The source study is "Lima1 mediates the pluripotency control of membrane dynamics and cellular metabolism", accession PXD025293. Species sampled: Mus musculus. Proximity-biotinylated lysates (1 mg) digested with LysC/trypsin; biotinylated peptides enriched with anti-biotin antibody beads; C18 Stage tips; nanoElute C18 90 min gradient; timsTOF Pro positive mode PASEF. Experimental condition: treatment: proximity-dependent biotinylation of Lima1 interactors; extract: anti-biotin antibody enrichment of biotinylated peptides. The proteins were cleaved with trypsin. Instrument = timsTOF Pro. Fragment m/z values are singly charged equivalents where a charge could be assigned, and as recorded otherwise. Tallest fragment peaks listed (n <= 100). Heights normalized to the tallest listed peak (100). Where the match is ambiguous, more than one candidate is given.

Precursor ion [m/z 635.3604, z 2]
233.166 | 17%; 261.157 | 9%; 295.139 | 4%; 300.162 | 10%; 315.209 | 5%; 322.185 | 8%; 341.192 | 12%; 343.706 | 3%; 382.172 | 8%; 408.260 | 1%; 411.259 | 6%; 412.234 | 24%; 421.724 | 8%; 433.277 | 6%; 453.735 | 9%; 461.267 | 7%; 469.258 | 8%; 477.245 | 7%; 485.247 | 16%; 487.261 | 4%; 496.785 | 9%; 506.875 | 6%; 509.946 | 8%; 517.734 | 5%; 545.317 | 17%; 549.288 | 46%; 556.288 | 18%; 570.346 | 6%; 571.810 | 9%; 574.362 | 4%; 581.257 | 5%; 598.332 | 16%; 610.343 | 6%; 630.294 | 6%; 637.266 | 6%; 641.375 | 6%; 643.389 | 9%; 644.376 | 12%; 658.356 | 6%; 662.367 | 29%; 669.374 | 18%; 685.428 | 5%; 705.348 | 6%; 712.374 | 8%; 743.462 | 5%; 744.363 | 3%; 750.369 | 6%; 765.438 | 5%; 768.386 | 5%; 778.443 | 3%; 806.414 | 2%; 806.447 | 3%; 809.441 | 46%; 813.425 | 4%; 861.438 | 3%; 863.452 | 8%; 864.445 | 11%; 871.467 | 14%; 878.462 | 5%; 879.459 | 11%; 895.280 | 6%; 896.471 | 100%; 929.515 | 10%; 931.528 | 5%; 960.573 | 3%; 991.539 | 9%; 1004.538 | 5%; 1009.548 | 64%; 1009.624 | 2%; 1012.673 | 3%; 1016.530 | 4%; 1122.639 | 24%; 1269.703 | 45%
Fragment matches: 233.17 a2; 261.16 b2; 322.19 int. LHA; 341.19 y3; 412.23 y4; 433.28 a4; 461.27 b4; 469.26 int. FLHA; 485.25 int. SFLH; 549.29 y5; 662.37 y6; 809.44 y7; 878.46 y8-H2O; 879.46 y8-NH3; 896.47 y8; 929.52 b8; 991.54 y9-H2O; 1009.55 y9; 1122.64 y10; 1269.70 parent
Leading candidate: FILSFLHAHGK, secure
Modified residues: none; Precursor mass error: +2.6 ppm; Matched intensity: 58%; Backbone bonds with an ion: 8 of 10; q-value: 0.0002; Protein: Telomerase-binding protein EST1A (Smg6, P61406); Location: 891-901; Taxon: Mus musculus; Observed mass: 1268.706 Da; Order not shown by the fragments: H9-K11